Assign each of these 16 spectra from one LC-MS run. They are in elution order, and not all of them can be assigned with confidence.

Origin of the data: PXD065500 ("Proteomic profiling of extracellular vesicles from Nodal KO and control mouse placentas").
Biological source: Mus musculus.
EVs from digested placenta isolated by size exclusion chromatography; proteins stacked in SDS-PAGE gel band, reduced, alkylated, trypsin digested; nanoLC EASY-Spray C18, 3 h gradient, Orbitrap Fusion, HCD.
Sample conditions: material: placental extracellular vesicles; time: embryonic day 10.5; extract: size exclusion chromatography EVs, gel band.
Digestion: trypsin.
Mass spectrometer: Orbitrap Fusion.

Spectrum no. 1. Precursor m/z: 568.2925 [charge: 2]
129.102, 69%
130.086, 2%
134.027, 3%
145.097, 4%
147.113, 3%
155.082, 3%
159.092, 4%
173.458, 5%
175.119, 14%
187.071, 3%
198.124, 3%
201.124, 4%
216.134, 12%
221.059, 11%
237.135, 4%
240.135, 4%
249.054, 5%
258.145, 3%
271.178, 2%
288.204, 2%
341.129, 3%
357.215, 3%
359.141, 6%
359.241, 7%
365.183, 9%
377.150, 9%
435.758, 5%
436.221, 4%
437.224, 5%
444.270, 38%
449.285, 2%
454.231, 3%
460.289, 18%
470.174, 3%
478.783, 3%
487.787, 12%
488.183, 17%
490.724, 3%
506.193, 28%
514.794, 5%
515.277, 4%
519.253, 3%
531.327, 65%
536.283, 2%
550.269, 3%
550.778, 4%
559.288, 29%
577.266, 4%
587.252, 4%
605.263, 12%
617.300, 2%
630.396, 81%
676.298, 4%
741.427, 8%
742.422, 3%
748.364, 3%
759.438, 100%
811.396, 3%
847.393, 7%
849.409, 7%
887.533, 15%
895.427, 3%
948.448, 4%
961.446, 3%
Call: C[+58.0055]SKEVATAIR, probability 0.90
Taxon: Mus musculus
Fragment annotation: 759.44: y7, 630.40: y6, 531.33: y5, 444.27: y8(2+), 559.29: precursor-H2O(2+), 506.19: b4, 460.29: y4, 488.18: b4-H2O, 887.53: y8, 175.12: y1, 216.13: internal SK, 605.26: b5, 487.79: y9(2+), 221.06: a2, 377.15: b3, 741.43: y7-H2O, 359.24: y3, 359.14: b3-H2O, 435.76: y8-NH3(2+), 249.05: b2, 240.14: internal KE-H2O, 676.30: b6, 587.25: b5-H2O, 577.27: a5, 357.22: internal KEV, 134.03: a1, 478.78: y9-H2O(2+), 198.12: internal SK-H2O, 258.15: internal KE, 742.42: y7-H2O+i, 288.20: y2, 271.18: y2-NH3

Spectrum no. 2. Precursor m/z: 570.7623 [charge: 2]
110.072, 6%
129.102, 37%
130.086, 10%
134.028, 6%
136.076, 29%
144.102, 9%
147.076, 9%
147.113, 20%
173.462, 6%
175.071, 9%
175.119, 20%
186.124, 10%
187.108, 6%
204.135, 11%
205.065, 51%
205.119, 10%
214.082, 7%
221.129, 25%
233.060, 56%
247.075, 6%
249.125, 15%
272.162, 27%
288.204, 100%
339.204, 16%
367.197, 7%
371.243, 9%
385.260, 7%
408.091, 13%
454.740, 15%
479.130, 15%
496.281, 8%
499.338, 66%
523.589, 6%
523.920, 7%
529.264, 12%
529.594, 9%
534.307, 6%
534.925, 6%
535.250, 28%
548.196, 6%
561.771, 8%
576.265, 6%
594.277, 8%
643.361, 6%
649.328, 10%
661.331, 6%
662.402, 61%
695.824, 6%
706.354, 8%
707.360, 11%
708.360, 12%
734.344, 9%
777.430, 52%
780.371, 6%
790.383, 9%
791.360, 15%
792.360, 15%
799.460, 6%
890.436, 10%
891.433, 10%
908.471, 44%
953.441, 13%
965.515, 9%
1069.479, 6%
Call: AC[+58.0055]MDYPVRK, probability 0.90
Taxon: Mus musculus
Fragment annotation: 499.34: y4, 662.40: y5, 233.06: b2, 777.43: y6, 205.07: a2, 908.47: y7, 129.10: y1-H2O, 136.08: immonium Y, 535.25: y8(2+), 147.11: y1, 479.13: b4, 454.74: y7(2+), 408.09: internal C[+58.0055]MD, 130.09: y1-NH3, 385.26: y3-NH3, 247.08: internal MD, 1069.48: y8

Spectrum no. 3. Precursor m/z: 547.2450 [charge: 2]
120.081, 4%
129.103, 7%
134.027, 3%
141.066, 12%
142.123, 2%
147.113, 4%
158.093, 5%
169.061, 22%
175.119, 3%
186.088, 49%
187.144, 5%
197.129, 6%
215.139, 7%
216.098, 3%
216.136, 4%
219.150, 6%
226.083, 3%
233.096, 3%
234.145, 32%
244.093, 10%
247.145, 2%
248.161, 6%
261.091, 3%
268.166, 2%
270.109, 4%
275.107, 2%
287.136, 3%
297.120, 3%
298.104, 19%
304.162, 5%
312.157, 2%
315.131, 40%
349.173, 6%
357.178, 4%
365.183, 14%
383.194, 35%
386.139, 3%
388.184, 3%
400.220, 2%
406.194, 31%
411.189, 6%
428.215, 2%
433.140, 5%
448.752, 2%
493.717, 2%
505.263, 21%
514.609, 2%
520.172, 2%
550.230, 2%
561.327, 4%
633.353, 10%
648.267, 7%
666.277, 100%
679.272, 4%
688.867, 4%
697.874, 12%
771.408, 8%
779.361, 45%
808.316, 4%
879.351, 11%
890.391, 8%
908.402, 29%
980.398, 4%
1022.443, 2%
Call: ANEIC[+58.0055]VGDSK, probability 0.90
Taxon: Mus musculus
Fragment annotation: 666.28: y6, 186.09: b2, 779.36: y7, 315.13: b3, 234.15: y2, 406.19: y4, 908.40: y8, 169.06: b2-NH3, 505.26: y5, 298.10: b3-NH3, 244.09: internal NE, 890.39: y8-H2O, 648.27: y6-H2O, 129.10: y1-H2O, 349.17: y3, 411.19: b4-NH3, 158.09: a2, 433.14: internal C[+58.0055]VGD, 147.11: y1, 357.18: internal NEI, 216.14: y2-H2O, 261.09: internal C[+58.0055]V, 216.10: internal NE-CO, 233.10: internal C[+58.0055]V-CO, 226.08: internal NE-H2O, 287.14: a3, 297.12: b3-H2O, 388.18: y4-H2O, 275.11: internal IC[+58.0055], 400.22: a4, 428.22: b4, 1022.44: y9

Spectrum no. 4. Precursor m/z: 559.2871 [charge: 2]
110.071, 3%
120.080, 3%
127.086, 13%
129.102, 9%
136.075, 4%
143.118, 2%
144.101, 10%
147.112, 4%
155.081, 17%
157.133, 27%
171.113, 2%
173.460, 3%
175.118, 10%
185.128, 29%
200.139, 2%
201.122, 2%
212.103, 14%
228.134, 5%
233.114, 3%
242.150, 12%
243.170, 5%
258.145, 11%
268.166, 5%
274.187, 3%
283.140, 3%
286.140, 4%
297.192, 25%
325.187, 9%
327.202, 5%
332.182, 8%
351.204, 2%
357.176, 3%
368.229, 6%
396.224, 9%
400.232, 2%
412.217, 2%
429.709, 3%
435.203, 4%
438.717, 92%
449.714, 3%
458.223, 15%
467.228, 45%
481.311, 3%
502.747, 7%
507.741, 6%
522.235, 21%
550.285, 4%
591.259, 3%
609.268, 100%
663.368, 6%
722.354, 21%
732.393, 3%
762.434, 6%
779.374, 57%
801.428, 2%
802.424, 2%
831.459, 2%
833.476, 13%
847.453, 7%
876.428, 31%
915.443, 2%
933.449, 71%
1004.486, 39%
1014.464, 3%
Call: IAGPGLSSC[+58.0055]VR, probability 0.90
Taxon: Mus musculus
Fragment annotation: 609.27: y5, 438.72: y8(2+), 933.45: y9, 779.37: y7, 467.23: y9(2+), 1004.49: y10, 876.43: y8, 185.13: b2, 157.13: a2, 522.24: y4, 722.35: y6, 155.08: internal GP, 458.22: y9-H2O(2+), 212.10: internal GPG, 127.09: internal GP-CO, 242.15: b3, 258.15: internal GLS, 175.12: y1, 325.19: internal GPGL, 396.22: b5, 502.75: y10(2+), 368.23: a5, 268.17: internal PGL, 550.29: precursor-H2O(2+), 435.20: y3, 283.14: internal AGPG, 591.26: y5-H2O, 429.71: y8-H2O(2+), 274.19: y2, 201.12: internal LS, 915.44: y9-H2O, 171.11: internal GL, 143.12: internal GL-CO

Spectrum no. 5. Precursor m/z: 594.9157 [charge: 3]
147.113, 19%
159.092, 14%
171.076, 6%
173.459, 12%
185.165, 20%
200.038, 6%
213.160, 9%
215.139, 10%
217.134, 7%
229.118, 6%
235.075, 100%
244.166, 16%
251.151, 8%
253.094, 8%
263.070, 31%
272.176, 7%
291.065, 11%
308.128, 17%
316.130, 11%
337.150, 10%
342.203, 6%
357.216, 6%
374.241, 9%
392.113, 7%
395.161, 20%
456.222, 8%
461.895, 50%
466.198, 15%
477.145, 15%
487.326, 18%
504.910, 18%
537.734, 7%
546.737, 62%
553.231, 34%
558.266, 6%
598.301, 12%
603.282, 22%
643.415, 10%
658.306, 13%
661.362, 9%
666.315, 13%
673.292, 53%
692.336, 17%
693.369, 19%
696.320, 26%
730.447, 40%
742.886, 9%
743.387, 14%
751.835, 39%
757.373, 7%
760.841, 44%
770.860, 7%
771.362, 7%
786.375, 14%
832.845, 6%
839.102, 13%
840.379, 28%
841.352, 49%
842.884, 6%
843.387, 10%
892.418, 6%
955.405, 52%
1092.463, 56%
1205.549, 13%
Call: TC[+58.0055]EWIHDSSLSASC[+58.0055]K, probability 0.90
Taxon: Mus musculus
Fragment annotation: 235.08: a2, 546.74: y10(2+), 1092.46: y10, 955.41: y9, 841.35: y14(2+), 760.84: y13(2+), 751.84: y13-H2O(2+), 553.23: y5, 263.07: b2, 840.38: y8, 696.32: y12(2+), 603.28: y11(2+), 395.16: y3, 147.11: y1, 308.13: y2, 477.15: internal C[+58.0055]EW, 466.20: y4, 159.09: immonium W, 1205.55: y11, 666.32: y6, 291.07: internal C[+58.0055]E, 316.13: internal EW, 251.15: internal IH, 253.09: internal HD, 537.73: y10-H2O(2+), 392.11: b3

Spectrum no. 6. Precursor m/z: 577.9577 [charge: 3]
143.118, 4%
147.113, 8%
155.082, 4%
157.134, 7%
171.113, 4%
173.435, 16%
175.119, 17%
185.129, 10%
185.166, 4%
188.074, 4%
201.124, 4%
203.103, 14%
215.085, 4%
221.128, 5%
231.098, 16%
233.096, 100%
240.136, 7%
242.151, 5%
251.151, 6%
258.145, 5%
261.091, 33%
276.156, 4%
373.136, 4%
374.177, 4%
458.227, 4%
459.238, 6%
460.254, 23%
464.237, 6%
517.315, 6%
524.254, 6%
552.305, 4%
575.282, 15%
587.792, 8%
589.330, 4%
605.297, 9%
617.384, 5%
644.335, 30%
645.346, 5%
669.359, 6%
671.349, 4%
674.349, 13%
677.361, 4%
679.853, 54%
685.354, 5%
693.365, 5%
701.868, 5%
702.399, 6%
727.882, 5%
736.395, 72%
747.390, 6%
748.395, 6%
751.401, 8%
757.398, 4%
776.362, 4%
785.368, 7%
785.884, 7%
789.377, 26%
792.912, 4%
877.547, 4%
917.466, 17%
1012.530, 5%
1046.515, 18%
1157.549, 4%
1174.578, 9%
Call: C[+58.0055]VIALQEKDVDGLDR, probability 0.90
Taxon: Mus musculus
Fragment annotation: 233.10: a2, 736.40: y13(2+), 679.85: y12(2+), 261.09: b2, 644.34: y11(2+), 789.38: y7, 460.25: y4, 1046.52: y9, 175.12: y1, 917.47: y8, 575.28: y5, 674.35: y6, 185.13: internal IA, 1174.58: y10, 587.79: y10(2+), 157.13: internal IA-CO, 240.14: internal EK-H2O, 459.24: y8(2+), 242.15: internal LQ, 258.15: internal EK, 727.88: y13-NH3(2+), 171.11: internal GL, 374.18: b3, 458.23: internal KDVD, 143.12: internal GL-CO

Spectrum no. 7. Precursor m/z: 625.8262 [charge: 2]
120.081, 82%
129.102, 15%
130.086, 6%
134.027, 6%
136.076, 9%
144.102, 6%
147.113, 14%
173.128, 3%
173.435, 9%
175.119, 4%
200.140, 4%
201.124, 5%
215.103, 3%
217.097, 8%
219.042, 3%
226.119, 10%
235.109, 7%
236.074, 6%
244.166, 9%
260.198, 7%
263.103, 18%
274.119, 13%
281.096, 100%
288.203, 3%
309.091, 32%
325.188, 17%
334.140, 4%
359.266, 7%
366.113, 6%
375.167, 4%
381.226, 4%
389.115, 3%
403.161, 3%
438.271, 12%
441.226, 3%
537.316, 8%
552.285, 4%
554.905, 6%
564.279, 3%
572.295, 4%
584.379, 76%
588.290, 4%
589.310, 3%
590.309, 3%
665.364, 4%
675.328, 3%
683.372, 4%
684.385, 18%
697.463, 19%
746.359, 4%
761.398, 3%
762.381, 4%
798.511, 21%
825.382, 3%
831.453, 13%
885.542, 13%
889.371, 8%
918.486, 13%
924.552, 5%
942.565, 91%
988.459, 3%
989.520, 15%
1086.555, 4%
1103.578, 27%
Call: FC[+58.0055]GSTLPQVIK, probability 0.90
Taxon: Mus musculus
Fragment annotation: 281.10: a2, 942.57: y9, 120.08: immonium F, 584.38: y5, 309.09: b2, 1103.58: y10, 798.51: y7, 697.46: y6, 325.19: internal PQV, 129.10: y1-H2O, 147.11: y1, 885.54: y8, 438.27: internal LPQV, 226.12: internal PQ, 260.20: y2, 359.27: y3, 130.09: y1-NH3, 366.11: b3, 924.55: y9-H2O, 219.04: internal C[+58.0055]G

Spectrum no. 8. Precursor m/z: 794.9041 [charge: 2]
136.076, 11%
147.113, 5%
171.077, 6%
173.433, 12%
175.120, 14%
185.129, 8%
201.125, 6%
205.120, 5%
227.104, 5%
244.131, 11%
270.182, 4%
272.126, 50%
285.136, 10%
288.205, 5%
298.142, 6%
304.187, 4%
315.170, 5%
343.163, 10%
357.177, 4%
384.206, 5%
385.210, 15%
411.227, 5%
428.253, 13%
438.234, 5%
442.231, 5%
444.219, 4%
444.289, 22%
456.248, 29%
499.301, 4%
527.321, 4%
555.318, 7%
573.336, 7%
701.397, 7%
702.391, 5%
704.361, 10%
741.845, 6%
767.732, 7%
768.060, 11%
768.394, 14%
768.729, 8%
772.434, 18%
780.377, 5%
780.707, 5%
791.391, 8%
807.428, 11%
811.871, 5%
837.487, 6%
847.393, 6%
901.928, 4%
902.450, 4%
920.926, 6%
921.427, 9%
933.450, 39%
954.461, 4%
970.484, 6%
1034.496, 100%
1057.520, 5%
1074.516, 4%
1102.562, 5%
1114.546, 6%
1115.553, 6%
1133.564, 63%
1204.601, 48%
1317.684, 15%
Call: DGVLAVTC[+58.0055]AQEGVIR, probability 0.90
Taxon: Mus musculus
Fragment annotation: 1034.50: y9, 1133.56: y10, 272.13: b3, 1204.60: y11, 933.45: y8, 456.25: b5, 444.29: y4, 772.43: y7, 1317.68: y12, 385.21: b4, 175.12: y1, 428.25: a5, 244.13: a3, 185.13: internal LA, 555.32: b6, 701.40: y6, 573.34: y5, 201.13: internal VT, 1115.55: y10-H2O, 702.39: y6+i, 288.21: y2, 438.23: b5-H2O, 270.18: internal GVL, 527.32: a6

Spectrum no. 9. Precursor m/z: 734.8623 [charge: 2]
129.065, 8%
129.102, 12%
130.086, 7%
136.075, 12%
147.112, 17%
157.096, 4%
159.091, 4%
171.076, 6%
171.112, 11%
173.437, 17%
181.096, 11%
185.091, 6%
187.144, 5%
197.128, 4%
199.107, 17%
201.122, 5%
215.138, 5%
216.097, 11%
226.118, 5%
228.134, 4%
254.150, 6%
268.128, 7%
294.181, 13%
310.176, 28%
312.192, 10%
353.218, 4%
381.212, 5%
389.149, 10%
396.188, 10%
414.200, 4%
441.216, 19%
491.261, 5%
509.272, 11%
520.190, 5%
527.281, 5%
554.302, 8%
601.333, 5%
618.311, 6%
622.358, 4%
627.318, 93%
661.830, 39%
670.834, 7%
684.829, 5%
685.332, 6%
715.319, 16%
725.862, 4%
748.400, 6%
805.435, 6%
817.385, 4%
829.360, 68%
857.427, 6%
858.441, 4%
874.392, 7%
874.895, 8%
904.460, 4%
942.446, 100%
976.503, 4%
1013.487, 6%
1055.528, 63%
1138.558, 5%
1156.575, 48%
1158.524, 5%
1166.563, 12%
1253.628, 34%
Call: AGSPTLLNC[+58.0055]LMYK, probability 0.90
Taxon: Mus musculus
Fragment annotation: 942.45: y7, 627.32: y10(2+), 829.36: y6, 1055.53: y8, 1156.58: y9, 661.83: y11-H2O(2+), 1253.63: y10, 310.18: y2, 441.22: y3, 199.11: internal PT, 147.11: y1, 715.32: y5, 294.18: internal PTL-H2O, 136.08: immonium Y, 129.10: y1-H2O, 171.11: internal PT-CO, 216.10: b3, 509.27: b6-H2O, 181.10: internal PT-H2O, 312.19: internal PTL, 389.15: internal LNC[+58.0055], 396.19: b5-H2O, 554.30: y4, 129.07: b2, 670.83: y11(2+), 130.09: y1-NH3, 185.09: internal SP, 618.31: y10-H2O(2+), 1138.56: y9-H2O, 187.14: internal TL-CO, 215.14: internal TL, 527.28: b6, 520.19: internal NC[+58.0055]LM, 157.10: internal SP-CO, 414.20: b5, 197.13: internal TL-H2O, 228.13: internal LN, 725.86: precursor-H2O(2+), 622.36: b7-H2O

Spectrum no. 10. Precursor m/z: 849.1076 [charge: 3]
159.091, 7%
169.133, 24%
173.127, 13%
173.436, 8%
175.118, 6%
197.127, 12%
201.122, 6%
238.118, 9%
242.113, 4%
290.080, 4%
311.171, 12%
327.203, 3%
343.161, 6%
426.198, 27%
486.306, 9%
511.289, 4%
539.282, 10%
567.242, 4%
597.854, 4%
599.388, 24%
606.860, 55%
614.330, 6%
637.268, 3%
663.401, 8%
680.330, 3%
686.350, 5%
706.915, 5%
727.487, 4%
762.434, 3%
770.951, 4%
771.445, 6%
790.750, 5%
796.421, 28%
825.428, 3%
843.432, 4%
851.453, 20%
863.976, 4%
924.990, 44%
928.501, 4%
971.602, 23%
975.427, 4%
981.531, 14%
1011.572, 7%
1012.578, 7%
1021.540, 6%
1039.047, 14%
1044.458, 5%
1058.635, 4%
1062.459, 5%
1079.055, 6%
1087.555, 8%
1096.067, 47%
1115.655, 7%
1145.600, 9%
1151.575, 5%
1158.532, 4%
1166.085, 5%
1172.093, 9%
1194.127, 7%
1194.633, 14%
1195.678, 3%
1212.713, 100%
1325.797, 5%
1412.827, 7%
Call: ASPVNDIFC[+58.0055]QSLPGSPFKPLTLR, probability 0.90
Taxon: Mus musculus
Fragment annotation: 1212.71: y11, 606.86: y11(2+), 1096.07: y19(2+), 924.99: y16(2+), 796.42: y21(3+), 426.20: internal PVND, 599.39: y5, 169.13: internal PV-CO, 971.60: y8, 851.45: y15(2+), 1194.63: y21(2+)+i, 981.53: y17(2+), 1039.05: y18(2+), 173.13: internal SL-CO, 311.17: internal PVN, 197.13: internal PV, 539.28: internal PVNDI, 1145.60: y20(2+), 238.12: b3-H2O, 486.31: y8(2+), 1087.56: y19-NH3(2+), 663.40: y12(2+), 1115.66: y10, 1194.13: y21(2+), 1412.83: y13, 175.12: y1, 201.12: internal SL, 771.45: y14(2+)+i, 614.33: internal PGSPFK, 343.16: internal NDI, 706.92: y13(2+), 1325.80: y12, 686.35: internal PVNDIF, 727.49: y6, 242.11: internal PGS, 567.24: b6-NH3, 843.43: precursor-NH3(3+), 770.95: y14(2+), 290.08: internal C[+58.0055]Q, 597.85: y11-H2O(2+), 1058.64: y9, 762.43: y14-NH3(2+), 1195.68: y11-NH3, 825.43: y22(3+), 680.33: b7-NH3

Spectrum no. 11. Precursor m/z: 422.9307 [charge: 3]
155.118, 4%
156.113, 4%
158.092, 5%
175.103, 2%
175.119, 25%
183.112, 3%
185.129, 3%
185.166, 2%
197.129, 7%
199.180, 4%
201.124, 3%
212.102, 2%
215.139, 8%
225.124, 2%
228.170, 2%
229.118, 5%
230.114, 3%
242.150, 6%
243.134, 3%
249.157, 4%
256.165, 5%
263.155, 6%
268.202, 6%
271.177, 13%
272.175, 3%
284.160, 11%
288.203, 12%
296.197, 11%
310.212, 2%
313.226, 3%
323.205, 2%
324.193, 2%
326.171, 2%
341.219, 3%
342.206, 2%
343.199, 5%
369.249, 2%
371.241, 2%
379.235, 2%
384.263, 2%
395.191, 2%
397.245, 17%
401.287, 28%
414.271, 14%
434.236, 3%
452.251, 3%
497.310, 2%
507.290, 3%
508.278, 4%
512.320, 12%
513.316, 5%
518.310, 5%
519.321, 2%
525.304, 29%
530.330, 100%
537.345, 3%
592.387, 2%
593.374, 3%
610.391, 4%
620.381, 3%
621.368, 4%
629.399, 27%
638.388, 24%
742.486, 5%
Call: VVAAPSLRRAAR, probability 0.60 / NKLKYLAFLR via the M+1 peak, probability 0.10
Fragment annotation, taking the likeliest candidate: 525.30: b6, 629.40: y5, 175.12: y1, 638.39: b7, 242.15: internal VAA, 158.09: y1-NH3, 742.49: y6, 610.39: a7, 507.29: b6-H2O, 313.23: a4, 620.38: b7-H2O, 341.22: b4, 323.21: b4-H2O, 497.31: a6

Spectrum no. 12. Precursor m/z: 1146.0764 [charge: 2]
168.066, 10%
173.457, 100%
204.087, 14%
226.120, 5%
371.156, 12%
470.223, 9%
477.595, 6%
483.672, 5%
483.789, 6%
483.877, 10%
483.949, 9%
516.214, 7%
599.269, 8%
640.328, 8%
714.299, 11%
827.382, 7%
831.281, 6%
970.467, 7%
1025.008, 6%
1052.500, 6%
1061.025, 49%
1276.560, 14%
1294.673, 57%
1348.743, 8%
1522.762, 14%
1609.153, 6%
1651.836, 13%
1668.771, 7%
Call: AVPTGDVEDLPC[+58.0055]GLLLSSVGYK, probability 0.60
Fragment annotation: 1294.67: y12, 1061.03: y20(2+), 1522.76: y14, 1651.84: b16, 371.16: internal PTGD, 470.22: internal PTGDV, 640.33: b7, 599.27: internal PTGDVE, 1052.50: y20-NH3(2+)

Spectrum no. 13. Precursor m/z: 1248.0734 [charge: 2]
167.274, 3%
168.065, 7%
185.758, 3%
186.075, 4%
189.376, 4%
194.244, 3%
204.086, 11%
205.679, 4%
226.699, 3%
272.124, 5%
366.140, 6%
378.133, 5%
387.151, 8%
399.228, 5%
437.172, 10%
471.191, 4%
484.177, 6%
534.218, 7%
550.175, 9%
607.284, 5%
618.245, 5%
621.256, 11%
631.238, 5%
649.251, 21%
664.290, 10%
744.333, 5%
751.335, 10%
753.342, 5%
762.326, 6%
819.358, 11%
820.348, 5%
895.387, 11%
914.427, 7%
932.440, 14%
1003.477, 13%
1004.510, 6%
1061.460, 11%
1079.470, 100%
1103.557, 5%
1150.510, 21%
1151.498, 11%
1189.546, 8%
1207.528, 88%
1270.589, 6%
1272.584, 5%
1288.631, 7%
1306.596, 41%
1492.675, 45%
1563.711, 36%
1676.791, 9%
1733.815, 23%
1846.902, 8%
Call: DFDDGVLGLAWVGAPSGSSGGIC[+58.0055]EK, probability 0.90
Taxon: Mus musculus
Fragment annotation: 1079.47: y11, 1207.53: y13, 1492.68: y15, 1306.60: y14, 1563.71: y16, 1733.82: y18, 1150.51: y12, 649.25: b6, 932.44: b9, 1003.48: b10, 1151.50: y12+i, 1061.46: y11-H2O, 819.36: b8, 621.26: a6, 895.39: y9, 664.29: y6, 437.17: y3, 751.34: y7, 1676.79: y17, 550.18: b5, 1846.90: y19, 1189.55: b11, 387.15: internal DDGV, 914.43: b9-H2O, 1288.63: b12, 1270.59: b12-H2O, 762.33: b7, 607.28: y5, 744.33: b7-H2O, 631.24: b6-H2O, 820.35: y8-H2O, 378.13: b3, 272.12: internal DGV

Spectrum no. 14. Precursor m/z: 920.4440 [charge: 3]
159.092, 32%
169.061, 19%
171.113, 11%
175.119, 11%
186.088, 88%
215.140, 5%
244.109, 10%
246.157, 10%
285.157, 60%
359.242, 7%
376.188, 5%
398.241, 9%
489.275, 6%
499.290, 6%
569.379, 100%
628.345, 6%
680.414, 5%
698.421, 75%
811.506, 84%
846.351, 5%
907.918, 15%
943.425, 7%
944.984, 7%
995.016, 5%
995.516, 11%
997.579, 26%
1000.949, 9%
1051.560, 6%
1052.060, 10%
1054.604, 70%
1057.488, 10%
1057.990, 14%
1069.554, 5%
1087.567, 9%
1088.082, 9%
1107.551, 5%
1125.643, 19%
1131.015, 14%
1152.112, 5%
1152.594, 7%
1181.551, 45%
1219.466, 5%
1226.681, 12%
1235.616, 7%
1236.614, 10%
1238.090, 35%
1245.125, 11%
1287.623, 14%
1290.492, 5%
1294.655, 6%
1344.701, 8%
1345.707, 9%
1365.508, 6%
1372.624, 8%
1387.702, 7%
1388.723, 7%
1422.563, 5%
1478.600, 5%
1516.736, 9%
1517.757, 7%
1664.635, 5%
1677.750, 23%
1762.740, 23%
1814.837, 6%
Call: GQVITFLDAHC[+58.0055]EC[+58.0055]TAGWLEPLLAR, probability 0.90
Taxon: Mus musculus
Fragment annotation: 569.38: y5, 186.09: b2, 811.51: y7, 698.42: y6, 1054.60: y9, 285.16: b3, 1181.55: y20(2+), 1238.09: y21(2+), 159.09: immonium W, 997.58: y8, 1762.74: b16, 1677.75: y14, 169.06: b2-NH3, 1125.64: y10, 907.92: y15(2+), 1057.99: y18(2+)+i, 1131.02: y19(2+), 1287.62: y22(2+), 1226.68: y11, 175.12: y1, 244.11: internal GW, 246.16: y2, 1057.49: y18(2+), 1000.95: y17(2+), 398.24: b4, 1516.74: y13, 1372.62: b12, 1388.72: y12+i, 943.43: y16(2+), 1517.76: y13+i, 359.24: y3, 1387.70: y12, 628.35: b6-H2O, 1814.84: y15, 499.29: b5, 680.41: y6-H2O, 376.19: internal FLD, 215.14: internal IT

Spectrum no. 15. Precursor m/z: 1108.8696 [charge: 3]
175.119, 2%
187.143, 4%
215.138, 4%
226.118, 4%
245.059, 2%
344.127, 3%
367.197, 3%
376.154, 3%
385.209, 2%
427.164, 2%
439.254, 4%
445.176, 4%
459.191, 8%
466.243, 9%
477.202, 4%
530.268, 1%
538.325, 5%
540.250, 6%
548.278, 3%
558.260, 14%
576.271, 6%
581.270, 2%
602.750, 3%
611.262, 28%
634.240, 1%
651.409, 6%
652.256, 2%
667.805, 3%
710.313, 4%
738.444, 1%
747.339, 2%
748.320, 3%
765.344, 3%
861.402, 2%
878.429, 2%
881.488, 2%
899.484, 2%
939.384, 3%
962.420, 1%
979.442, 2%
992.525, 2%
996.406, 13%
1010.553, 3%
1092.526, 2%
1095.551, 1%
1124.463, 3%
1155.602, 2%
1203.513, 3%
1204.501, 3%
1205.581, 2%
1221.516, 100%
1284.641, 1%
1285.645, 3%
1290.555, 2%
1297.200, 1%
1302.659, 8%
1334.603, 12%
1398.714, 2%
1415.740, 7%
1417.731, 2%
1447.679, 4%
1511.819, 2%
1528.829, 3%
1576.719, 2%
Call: TIC[+58.0055]TVPIIDVISGNTYEIIPQGGGDEDGYAR, probability 0.90
Taxon: Mus musculus
Fragment annotation: 1221.52: y12, 611.26: y12(2+), 558.26: b5-H2O, 996.41: y10, 1334.60: y13, 466.24: y4, 459.19: b4-H2O, 576.27: b5, 651.41: internal PIIDVI, 538.33: internal PIIDV, 187.14: a2, 215.14: b2, 477.20: b4, 226.12: internal PQ, 439.25: internal PIID, 710.31: y6, 1447.68: y14, 939.38: y9, 602.75: y12-NH3(2+), 548.28: a5, 376.15: b3, 667.81: y13(2+), 1204.50: y12-H2O+i, 1124.46: y11, 1203.51: y12-H2O, 1576.72: y15, 175.12: y1, 581.27: y5, 861.40: y16-H2O(2+), 881.49: b8-H2O

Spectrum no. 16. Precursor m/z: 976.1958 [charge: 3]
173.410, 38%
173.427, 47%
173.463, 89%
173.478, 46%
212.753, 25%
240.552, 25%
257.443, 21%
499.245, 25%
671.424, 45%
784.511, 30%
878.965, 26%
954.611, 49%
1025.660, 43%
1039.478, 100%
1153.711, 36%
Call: VEPGGGAAEEAAPPWALGLGAAGLLALAAVAR, probability 0.60
Fragment annotation: 1039.48: b12, 954.61: y10, 671.42: y7, 1025.66: y11, 1153.71: y13, 784.51: y8